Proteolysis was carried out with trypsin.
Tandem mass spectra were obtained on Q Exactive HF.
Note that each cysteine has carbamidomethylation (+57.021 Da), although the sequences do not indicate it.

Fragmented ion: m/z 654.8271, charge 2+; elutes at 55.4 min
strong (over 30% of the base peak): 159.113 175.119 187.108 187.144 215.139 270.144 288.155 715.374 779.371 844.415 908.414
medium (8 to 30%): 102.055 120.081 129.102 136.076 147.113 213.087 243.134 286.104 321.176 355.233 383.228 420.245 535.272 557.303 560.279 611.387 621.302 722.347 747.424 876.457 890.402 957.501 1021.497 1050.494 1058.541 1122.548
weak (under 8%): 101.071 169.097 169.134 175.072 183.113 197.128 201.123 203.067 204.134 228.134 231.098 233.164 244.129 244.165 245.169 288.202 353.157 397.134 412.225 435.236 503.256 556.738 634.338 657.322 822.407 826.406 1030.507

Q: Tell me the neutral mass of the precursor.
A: In daltons, 1307.640, from (m/z − 1.00728) × 2.

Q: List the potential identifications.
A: SVTIQ[Deamidated]GTGEM[Oxidation]IR
Match confidence: 99%

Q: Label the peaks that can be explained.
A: 102.06 immonium E | 159.11 a2 | 169.10 b2-18 | 175.12 y1 | 183.11 int(VT-18) | 187.11 b2 | 187.14 int(TI-28) | 197.13 int(TI-18) | 201.12 int(VT) | 215.14 int(TI) | 243.13 int(IQ[Deamidated]) | 270.14 b3-18 | 288.16 b3 | 288.20 y2 | 383.23 b4-18 | 435.24 y3 | 557.30 y5-64 | 621.30 y5 | 715.37 y7-64 | 722.35 y6 | 779.37 y7 | 844.42 y8-64 | 890.40 y8-18 | 908.41 y8 | 957.50 y9-64 | 1021.50 y9 | 1058.54 y10-64 | 1122.55 y10

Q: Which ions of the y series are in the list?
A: y1, y2, y3, y5, y6, y7, y8, y9 and y10.

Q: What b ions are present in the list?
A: b2 and b3.